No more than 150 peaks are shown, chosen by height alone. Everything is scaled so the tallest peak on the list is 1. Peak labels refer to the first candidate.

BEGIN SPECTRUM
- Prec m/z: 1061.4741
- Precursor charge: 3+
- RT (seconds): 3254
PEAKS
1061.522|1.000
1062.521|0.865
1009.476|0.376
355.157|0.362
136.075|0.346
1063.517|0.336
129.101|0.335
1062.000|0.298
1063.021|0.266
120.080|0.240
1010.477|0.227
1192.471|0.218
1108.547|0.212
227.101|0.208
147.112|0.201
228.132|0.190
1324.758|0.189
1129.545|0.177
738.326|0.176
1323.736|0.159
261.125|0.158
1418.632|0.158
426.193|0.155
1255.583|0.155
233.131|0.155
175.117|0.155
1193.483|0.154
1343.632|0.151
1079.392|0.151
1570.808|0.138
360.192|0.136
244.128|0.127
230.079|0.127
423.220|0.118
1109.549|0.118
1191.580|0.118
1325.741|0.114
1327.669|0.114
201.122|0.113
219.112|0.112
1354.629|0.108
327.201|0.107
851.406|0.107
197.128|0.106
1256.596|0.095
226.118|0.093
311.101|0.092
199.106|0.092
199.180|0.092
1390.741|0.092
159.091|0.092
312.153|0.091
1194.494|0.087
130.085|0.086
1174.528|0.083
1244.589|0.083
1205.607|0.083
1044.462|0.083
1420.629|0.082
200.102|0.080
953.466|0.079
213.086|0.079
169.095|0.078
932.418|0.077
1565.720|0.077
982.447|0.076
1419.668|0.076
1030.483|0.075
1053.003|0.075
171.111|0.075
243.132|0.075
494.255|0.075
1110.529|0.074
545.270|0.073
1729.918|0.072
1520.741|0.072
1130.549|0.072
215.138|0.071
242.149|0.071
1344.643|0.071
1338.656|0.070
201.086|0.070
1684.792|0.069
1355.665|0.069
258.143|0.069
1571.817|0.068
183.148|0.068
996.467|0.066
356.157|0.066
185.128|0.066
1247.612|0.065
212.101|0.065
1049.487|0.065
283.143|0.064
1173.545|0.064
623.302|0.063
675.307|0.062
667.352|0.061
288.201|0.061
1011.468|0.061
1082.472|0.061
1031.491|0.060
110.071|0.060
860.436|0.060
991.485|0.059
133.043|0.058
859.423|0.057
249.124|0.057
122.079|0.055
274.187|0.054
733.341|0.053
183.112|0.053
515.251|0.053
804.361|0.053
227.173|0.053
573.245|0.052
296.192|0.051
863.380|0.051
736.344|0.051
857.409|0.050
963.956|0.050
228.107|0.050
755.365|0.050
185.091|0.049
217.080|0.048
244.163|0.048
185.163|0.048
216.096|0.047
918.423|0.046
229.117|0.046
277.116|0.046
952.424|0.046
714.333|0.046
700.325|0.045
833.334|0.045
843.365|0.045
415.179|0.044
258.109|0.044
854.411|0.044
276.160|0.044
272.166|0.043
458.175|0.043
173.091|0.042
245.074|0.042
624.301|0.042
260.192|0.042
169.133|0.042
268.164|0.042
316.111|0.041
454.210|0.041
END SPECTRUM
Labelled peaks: 147.11 y1 +K | 423.22 y3 +FE | 494.26 y4 +A | 623.30 y5 +E | 312.15 y5++ | 738.33 y6 +D | 851.41 y7 +I | 1009.48 y9 +GT | 1108.55 y10 +V | 1255.58 y11 +M[Oxidation] | 1418.63 y12 +Y | 1565.72 y13 +F | 1174.53 y20++ | 261.13 b2 +M[Oxidation]I | 360.19 b3 +V | 675.31 b6 +EGE | 1079.39 b9 +C[Carbamidomethyl]DE | 1192.47 b10 +L | 129.10 y1-H2O | 130.09 y1-NH3 | 258.14 y2-H2O | 1191.58 y11-CH4SO | 197.13 b2-CH4SO | 296.19 b3-CH4SO | 233.13 a2 | 316.11 internal-EGE | 355.16 internal-PEQ | 415.18 internal-VEGE | 426.19 internal-PEQA | 458.18 internal-FYM[Oxidation] | 120.08 immonium F | 133.04 immonium C(cam) | 136.08 immonium Y | 356.16 internal-PEQ iso1 | 624.30 y5 iso1 | 1010.48 y9 iso1 | 1109.55 y10 iso1 | 1193.48 b10 iso1 | 1194.49 b10 iso2 | 1256.60 y11 iso1
Plausible peptides:
1. M[Oxidation]IVEGEC[Carbamidomethyl]DELPEQAFYM[Oxidation]VGTIDEAFEK [99%]
Calculated monoisotopic mass: 3181.3818 Da
Matched intensity: 35%
Bonds covered: 17 of 26
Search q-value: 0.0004
Neutral mass: 3181.400 Da
Order not fixed by the main ion series: M1-I2, E4-E6, D8-E9, P11-A14, G19-T20, F25-E26

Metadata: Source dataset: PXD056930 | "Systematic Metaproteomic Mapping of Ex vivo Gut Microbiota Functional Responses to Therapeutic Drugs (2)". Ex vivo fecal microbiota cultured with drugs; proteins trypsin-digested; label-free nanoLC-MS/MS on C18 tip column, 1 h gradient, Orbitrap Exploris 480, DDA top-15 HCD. Recorded for this sample: organism: human gut metagenome; material: feces (ex vivo cultured gut microbiota). The proteins had been digested by trypsin. Measured on Orbitrap Exploris 480 (HCD).